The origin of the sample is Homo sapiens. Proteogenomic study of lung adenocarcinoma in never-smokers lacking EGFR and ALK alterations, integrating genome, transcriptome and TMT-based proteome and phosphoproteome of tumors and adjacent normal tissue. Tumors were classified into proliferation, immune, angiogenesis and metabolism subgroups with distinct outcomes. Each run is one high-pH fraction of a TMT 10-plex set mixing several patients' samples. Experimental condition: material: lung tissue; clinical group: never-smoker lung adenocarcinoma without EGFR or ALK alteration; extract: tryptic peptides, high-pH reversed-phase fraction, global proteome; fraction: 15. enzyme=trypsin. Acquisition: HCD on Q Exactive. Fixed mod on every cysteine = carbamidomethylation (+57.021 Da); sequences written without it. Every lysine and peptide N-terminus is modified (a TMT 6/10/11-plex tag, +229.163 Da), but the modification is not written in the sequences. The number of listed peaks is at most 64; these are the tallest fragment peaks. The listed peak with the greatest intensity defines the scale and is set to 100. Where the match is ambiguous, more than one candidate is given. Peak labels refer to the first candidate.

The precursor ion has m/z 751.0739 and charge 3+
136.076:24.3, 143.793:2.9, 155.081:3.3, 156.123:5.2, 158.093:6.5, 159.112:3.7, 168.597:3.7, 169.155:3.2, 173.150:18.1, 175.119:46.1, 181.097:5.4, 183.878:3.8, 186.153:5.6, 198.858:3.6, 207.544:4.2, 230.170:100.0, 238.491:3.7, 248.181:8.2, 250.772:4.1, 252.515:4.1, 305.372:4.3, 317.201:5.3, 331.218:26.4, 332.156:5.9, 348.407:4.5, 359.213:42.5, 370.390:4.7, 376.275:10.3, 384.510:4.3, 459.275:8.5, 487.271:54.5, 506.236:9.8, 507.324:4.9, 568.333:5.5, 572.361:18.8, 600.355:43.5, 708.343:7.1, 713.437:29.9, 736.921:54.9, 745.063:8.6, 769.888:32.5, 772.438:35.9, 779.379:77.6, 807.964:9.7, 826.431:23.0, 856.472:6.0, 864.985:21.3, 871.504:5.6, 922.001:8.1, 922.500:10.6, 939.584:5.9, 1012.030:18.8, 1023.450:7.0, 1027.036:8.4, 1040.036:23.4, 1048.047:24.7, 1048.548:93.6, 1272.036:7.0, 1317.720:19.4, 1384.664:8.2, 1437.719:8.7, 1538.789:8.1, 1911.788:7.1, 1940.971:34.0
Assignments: 230.170 tag ion; 779.379 y7; 736.921 b9++; 487.271 b2; 175.119 y1; 600.355 b3; 359.213 b1; 772.438 b10++; 769.888 y12++; 713.437 b4; 331.218 a1; 136.076 imm Y; 826.431 y13++; 864.985 b12++; 572.361 a3; 922.500 b13++ isotope; 506.236 y4-NH3; 807.964 b11++; 1437.719 y11; 745.063 parent-H2O+++; 459.275 a2; 1538.789 y12; 922.001 b13++; 708.343 y6; 1023.450 y9; 158.093 y1-NH3; 856.472 b12-NH3++; 871.504 b6
Assignment: EQLITGKEDAANNYAR
Estimated probability: 0.99
Elemental formula: C91[13C]8H161N25[15N]2O32; Explained intensity: 66%; Bond coverage: 13 of 15; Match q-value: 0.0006; Measured neutral mass: 2250.200 Da; Order not fixed by the main ion series: E8-D9, Y14-A15